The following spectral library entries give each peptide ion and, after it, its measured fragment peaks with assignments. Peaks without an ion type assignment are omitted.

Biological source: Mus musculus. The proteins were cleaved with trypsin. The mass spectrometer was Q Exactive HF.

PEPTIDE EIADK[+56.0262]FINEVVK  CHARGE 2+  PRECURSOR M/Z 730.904
130.086 17 = y1-NH3, 147.113 27 = y1, 215.139 100 = a2
243.133 20 = b2, 244.091 15 = int(NE), 246.180 17 = y2
300.157 18 = int(DK[+56.0262]), 343.161 19 = int(NEV), 345.252 10 = y3
371.192 27 = int(ADK[+56.0262]), 447.224 15 = int(DK[+56.0262]F), 456.242 9 = int(INEV)
474.289 11 = y4, 504.247 13 = int(FINE), 588.334 33 = y5
595.309 12 = b5-H2O, 701.413 43 = y6, 848.488 56 = y7
1032.619 11 = y8, 1147.635 12 = y9, 1218.659 21 = y10
Match probability: 0.90